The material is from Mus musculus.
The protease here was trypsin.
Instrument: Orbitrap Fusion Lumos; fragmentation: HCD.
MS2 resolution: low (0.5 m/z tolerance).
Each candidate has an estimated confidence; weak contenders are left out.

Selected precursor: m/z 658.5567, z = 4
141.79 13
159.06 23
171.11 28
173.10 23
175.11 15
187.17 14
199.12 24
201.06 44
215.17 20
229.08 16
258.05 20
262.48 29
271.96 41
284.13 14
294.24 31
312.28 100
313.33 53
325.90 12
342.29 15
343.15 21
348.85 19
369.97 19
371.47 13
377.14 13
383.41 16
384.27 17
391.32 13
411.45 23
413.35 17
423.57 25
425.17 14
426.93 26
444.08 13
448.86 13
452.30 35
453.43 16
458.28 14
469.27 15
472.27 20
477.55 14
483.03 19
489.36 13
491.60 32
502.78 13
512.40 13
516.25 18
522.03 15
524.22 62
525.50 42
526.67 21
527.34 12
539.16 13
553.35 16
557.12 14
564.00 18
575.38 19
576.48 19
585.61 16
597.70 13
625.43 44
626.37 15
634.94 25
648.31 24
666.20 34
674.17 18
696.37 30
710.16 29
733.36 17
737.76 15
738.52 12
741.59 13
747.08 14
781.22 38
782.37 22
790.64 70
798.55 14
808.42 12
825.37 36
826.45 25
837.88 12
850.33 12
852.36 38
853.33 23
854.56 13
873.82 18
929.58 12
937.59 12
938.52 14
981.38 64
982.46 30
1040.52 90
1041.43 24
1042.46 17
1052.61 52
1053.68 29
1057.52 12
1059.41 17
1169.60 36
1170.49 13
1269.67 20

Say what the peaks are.
175.11: y1 +R | 312.28: y2 +H | 524.22: y4 +PD | 625.43: y5 +T | 696.37: y6 +A | 825.37: y7 +E | 1040.52: y10 +GSA | 1169.60: y11 +E | 634.94: y12++ +V | 790.64: y15++ +PTL | 452.30: b3 +WQH | 781.22: b6 +EEA | 391.32: b6++ | 852.36: b7 +A | 981.38: b8 +E | 491.60: b8++ | 1052.61: b9 +A | 575.38: b10++ +P | 294.24: y2-H2O | 808.42: y7-NH3 | 159.06: imm W | 626.37: y5 M+1 | 782.37: b6 M+1 | 853.33: b7 M+1 | 982.46: b8 M+1 | 1041.43: y10 M+1 | 1053.68: b9 M+1 | 1170.49: y11 M+1

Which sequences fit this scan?
WQHEEAAEAPTLVEGSAEATPDHR (prob. 99%)

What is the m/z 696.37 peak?
Ion y6 is the peak at m/z 696.37: the last 6 residues (ATPDHR), charge 1+.